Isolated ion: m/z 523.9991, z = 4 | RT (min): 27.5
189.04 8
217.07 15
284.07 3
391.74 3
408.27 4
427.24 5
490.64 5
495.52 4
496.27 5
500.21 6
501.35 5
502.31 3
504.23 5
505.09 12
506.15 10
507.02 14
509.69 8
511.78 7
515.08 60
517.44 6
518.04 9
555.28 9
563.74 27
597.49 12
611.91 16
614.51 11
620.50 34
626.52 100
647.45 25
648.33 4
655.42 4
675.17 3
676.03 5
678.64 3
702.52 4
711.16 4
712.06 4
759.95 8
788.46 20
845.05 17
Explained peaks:
ion	m/z
y8 2+	555.28
y9 2+ +L	611.91
y10 2+ +A	647.45
y12 2+ +PQ	759.95
y12 3+	507.02
y13 2+ +G	788.46
y14 2+ +L	845.05
y14 3+	563.74
y16 3+ +ST	626.52
b2 +SE	217.07
b5 +STL	518.04
y16-H2O 3+	620.50
b5-H2O	500.21
b9-H2O 2+	427.24
a2	189.04
y15 3+ or b16 3+	597.49
Putative peptide: SESTLGPQALELEHC(+57.02)HER
Probability: 99%
Elemental formula: C86H137N27O32S | Mass error: +1.4 ppm | Precursor neutral mass: 2091.967 Da | Termini: one end was not made by the enzyme

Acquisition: The sample: run type: standard; material: synthetic tryptic peptide pool. Instrument: Orbitrap Fusion ETD, CID. Fragments were measured at unit resolution, so match them within 0.5 m/z. Origin: chemical peptide synthesis.